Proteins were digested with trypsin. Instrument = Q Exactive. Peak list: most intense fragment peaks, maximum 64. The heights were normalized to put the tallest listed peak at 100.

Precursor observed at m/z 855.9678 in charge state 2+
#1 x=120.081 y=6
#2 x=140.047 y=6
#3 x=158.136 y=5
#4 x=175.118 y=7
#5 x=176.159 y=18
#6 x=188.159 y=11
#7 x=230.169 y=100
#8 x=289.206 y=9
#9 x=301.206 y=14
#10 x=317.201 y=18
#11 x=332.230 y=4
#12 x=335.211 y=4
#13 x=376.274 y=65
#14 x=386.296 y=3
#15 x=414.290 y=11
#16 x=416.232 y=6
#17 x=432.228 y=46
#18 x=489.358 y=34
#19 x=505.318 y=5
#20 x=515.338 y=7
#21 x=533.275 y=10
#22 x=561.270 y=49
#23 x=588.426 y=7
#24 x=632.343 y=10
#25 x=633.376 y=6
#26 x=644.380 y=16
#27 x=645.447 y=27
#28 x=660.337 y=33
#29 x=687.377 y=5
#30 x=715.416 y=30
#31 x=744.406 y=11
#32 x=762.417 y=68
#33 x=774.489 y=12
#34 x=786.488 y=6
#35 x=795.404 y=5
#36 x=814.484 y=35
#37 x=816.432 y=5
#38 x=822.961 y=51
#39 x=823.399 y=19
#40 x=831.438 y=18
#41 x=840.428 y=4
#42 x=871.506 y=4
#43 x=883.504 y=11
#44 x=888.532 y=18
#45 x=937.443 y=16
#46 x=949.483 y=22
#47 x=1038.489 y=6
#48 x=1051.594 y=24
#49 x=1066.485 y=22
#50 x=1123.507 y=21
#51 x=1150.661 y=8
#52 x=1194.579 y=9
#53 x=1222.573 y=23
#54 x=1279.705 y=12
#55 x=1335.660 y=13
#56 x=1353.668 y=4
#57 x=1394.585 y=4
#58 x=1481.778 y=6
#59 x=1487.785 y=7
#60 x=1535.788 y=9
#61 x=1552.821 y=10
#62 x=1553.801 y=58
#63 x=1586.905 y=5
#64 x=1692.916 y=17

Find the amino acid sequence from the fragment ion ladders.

The precursor m/z of 855.9678 at charge 2+ translates to a neutral mass of 1709.921 Da.

y ladder as read from the C-terminus, with water plus a proton (19.018) as the base:
y1 376.274: +357.256 = K(+229.16)
y2 489.358: +113.084 = L/I
y3 588.426: +99.068 = V
y4 645.447: +57.021 = G
y5 774.489: +129.042 = E
y6 888.532: +114.043 = N
y7 1051.594: +163.062 = Y
y8 1150.661: +99.067 = V
y9 1279.705: +129.044 = E
Delta mass, final y ion to intact peptide (MH+): 431.22 = a gap (could be A + M, or D + S, after taking off the terminal +229.16, in either order)

The b series is read from the N-terminus and starts from a proton (1.007):
b1 317.201: +316.194 = S with the terminal +229.16
b2 432.228: +115.027 = D
b3 561.270: +129.042 = E
b4 660.337: +99.067 = V
b5 823.399: +163.062 = Y
b6 937.443: +114.044 = N
b7 1066.485: +129.042 = E
b8 1123.507: +57.022 = G
b9 1222.573: +99.066 = V
b10 1335.660: +113.087 = L/I
The last b ion falls 357.26 short of MH+ minus water, which corresponds to K(+229.16)

So the match is [TMT6plex]-SDEVYNEGVLK[TMT6plex], and its mass works out to 1709.924 Da. Telling L from I takes more than these masses.

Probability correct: 99%
Explained peaks:
230.169 → intact tag
289.206 → a1
317.201 → b1
376.274 → y1
432.228 → b2
489.358 → y2
533.275 → a3
561.270 → b3
588.426 → y3
632.343 → a4
645.447 → y4
660.337 → b4
774.489 → y5
795.404 → a5
823.399 → b5
871.506 → y6-NH3
888.532 → y6
937.443 → b6
1038.489 → a7
1051.594 → y7
1066.485 → b7
1123.507 → b8
1150.661 → y8
1194.579 → a9
1222.573 → b9
1279.705 → y9
1335.660 → b10